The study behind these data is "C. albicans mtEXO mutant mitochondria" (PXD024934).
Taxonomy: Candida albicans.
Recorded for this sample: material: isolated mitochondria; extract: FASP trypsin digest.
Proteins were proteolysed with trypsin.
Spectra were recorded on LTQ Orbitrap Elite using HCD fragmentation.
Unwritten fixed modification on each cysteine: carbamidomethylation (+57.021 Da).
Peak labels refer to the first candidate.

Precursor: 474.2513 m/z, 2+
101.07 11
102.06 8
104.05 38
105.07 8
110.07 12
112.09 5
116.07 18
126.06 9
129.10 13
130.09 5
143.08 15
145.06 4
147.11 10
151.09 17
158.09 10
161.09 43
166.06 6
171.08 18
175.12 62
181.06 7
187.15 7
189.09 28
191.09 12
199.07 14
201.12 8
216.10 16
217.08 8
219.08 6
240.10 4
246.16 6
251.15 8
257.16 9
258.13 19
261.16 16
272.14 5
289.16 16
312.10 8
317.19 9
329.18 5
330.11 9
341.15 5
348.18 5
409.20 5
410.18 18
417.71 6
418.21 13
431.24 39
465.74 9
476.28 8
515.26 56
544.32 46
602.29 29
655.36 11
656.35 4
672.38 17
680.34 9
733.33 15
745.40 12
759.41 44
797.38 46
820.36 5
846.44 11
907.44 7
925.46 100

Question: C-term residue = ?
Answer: It is arginine (R).

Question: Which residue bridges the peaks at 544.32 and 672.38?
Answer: The spacing comes out at 128.06. That corresponds to glutamine (Q), residue mass 128.06.

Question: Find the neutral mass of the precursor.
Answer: 946.488 Da, the result of (m/z minus 1.00728) times 2.

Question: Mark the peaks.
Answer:
| m/z | ion |
|---|---|
| 101.07 | Imm-Q |
| 112.09 | Imm-R-NH3 |
| 158.09 | y1-NH3 |
| 161.09 | a2 |
| 171.08 | b2-H2O |
| 175.12 | y1 |
| 189.09 | b2 |
| 246.16 | y2 |
| 317.19 | y3 |
| 329.18 | int SQL |
| 431.24 | y4 |
| 544.32 | y5 |
| 655.36 | y6-NH3 |
| 672.38 | y6 |
| 759.41 | y7 |
| 846.44 | y8 |

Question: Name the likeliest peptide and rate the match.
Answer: TSSQLNAAR (almost certain)
Likely co-fragmented peptide: ESMSPENR, charge 2, m/z 475.21; its peaks: b2 217.08, y2 289.16, y3 418.21, y4 515.26, y5 602.29, y6 733.33, y7 820.36